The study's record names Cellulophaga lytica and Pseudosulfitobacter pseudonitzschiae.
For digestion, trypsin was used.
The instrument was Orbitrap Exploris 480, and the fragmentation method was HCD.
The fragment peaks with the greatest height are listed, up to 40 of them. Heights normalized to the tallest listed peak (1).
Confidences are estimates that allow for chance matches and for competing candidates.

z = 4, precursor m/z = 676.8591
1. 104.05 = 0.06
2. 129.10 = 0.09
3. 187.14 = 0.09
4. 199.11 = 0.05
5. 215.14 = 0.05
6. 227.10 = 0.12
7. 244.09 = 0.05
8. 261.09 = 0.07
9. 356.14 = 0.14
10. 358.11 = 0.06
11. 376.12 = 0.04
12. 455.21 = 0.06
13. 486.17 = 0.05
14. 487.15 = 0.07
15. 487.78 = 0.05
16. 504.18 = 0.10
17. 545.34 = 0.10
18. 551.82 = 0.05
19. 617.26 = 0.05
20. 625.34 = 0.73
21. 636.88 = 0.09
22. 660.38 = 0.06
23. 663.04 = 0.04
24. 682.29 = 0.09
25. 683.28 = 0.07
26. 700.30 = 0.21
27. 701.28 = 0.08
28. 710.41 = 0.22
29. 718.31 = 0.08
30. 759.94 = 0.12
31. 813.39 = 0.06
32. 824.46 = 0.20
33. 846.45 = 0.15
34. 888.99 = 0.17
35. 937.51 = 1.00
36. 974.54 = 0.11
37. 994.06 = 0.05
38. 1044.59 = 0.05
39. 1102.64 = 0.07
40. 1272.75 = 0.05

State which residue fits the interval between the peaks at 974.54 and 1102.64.
The residue mass of lysine (K) is 128.09, which matches the gap of 128.10.

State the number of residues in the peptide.
23 residues in total.

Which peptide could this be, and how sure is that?
QDMEITIPEEVFGIKKWDATVVR (confidence 0.99)

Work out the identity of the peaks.
imm(M) at 104.05; internal-IT-CO at 187.14; internal-PE-CO at 199.11; internal-IT at 215.14; internal-PE at 227.10; b2 at 244.09; internal-ME at 261.09; internal-PEE at 356.14; b3-NH3 at 358.11; internal-DME at 376.12; internal-PEEV at 455.21; b4-H2O at 486.17; b4-NH3 at 487.15; y8 2+ at 487.78; b4 at 504.18; y5 at 545.34; y9 2+ at 551.82; b5 at 617.26; y16 3+ at 625.34; y11 2+ at 636.88; y17 3+ at 663.04; b6-H2O at 700.30; b6-NH3 at 701.28; y12 2+ at 710.41; b6 at 718.31; y13 2+ at 759.94; b7-H2O at 813.39; y14 2+ at 824.46; y7 at 846.45; y15 2+ at 888.99; y16 2+ at 937.51; y8 at 974.54; y17 2+ at 994.06; y18 2+ at 1044.59; y9 at 1102.64; y11 at 1272.75

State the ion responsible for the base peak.
The peak at m/z 937.51 is the ion y16 2+, which here means the last 16 residues (PEEVFGIKKWDATVVR), charge 2+.